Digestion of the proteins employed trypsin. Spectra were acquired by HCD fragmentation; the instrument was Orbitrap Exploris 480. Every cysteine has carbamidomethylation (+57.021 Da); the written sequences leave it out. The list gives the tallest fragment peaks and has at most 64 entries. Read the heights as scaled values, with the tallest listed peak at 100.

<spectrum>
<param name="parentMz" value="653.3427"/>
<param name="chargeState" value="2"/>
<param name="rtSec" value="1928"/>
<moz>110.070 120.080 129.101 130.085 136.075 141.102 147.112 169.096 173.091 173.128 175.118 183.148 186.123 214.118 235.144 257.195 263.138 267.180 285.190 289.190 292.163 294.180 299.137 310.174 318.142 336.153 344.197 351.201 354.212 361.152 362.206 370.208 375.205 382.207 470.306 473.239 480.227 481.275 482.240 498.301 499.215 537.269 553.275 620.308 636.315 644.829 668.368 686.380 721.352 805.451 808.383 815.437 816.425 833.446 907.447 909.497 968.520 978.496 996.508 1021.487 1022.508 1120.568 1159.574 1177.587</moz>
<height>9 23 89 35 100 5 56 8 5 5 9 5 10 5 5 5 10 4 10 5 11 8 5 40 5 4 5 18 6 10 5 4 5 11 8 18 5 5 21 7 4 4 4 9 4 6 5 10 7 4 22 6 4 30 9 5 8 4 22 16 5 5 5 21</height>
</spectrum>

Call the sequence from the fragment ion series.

With m/z 653.3427 and charge 2+, the precursor has a neutral mass of 1304.671 Da.

From a start of water plus a proton (19.018), the y ions read from the C-terminal end:
y1 147.112: +128.094 = K
y2 310.174: +163.062 = Y
y3 473.239: +163.065 = Y
y4 620.308: +147.069 = F
y5 721.352: +101.044 = T
y6 808.383: +87.031 = S
y7 907.447: +99.064 = V
y8 1021.487: +114.040 = N
y9 1120.568: +99.081 = V
y10 1177.587: +57.019 = G
Step from the final y ion to the whole peptide (MH+): 128.09 = K

b series read N-terminus first; origin at a proton (1.007):
b2 186.123: +185.116 = a gap that fits G + K (order open)
b3 285.190: +99.067 = V
b5 498.301: +213.111 = a gap that fits G + R, or N + V (order open)
b7 686.380: +188.079 = a gap that fits G + M, or S + T (order open)
b8 833.446: +147.066 = F
b9 996.508: +163.062 = Y
b10 1159.574: +163.066 = Y
Final b -> MH+ less water: 128.09 = K

Assigned peptide KGVNVSTFYYK, theoretical mass 1304.676 Da.

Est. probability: 99%
Annotated peaks:
mz,ion
120.080,immonium F
129.101,y1-18
130.085,y1-17
136.075,immonium Y
147.112,y1
169.096,b2-17
186.123,b2
214.118,internal-VN
257.195,a3
267.180,b3-18
285.190,b3
292.163,y2-18
310.174,y2
318.142,internal-STF-18
336.153,internal-STF
370.208,internal-GVNV
382.207,b4-17
470.306,a5
473.239,y3
481.275,b5-17
498.301,b5
499.215,internal-STFY
620.308,y4
644.829,precursor-17^2
668.368,b7-18
686.380,b7
721.352,y5
805.451,a8
808.383,y6
815.437,b8-18
816.425,b8-17
833.446,b8
907.447,y7
968.520,a9
978.496,b9-18
996.508,b9
1021.487,y8
1120.568,y9
1159.574,b10
1177.587,y10